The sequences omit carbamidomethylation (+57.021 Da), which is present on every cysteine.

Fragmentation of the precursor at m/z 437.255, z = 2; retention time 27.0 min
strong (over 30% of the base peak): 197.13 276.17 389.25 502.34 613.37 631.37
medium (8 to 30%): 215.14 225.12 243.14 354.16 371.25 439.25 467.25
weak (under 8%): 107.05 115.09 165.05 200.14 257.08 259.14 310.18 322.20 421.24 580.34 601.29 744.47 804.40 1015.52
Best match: ELELLTR - confident
Mods: none
Theoretical neutral mass: 872.4967 Da
Explained intensity: 76%
Backbone bonds with an ion: 5 of 6
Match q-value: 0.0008
Protein match: Eukaryotic translation initiation factor 4B2 (LOC101499906, A0A1S2YFP4)
Neutral mass: 872.495 Da
Residues the ladder does not order: T6-R7
Ions assigned:
  215.14 a2+
  225.12 b2-H2O+
  243.14 b2+
  259.14 y2-NH3+
  276.17 y2+
  354.16 b3-H2O+
  389.25 y3+
  467.25 b4-H2O+
  502.34 y4+
  580.34 b5-H2O+
  613.37 y5-H2O+
  631.37 y5+
  744.47 y6+

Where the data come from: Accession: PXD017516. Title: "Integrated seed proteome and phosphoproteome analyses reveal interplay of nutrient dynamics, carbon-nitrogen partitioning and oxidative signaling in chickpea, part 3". Taxon: Cicer arietinum. Phenol extraction with methanolic ammonium acetate precipitation, TFE-based in-solution trypsin digestion, TiO2 phosphopeptide enrichment; LC-MS/MS on TripleTOF 6600. The proteins were cleaved with trypsin. For these measurements the instrument was TripleTOF 6600.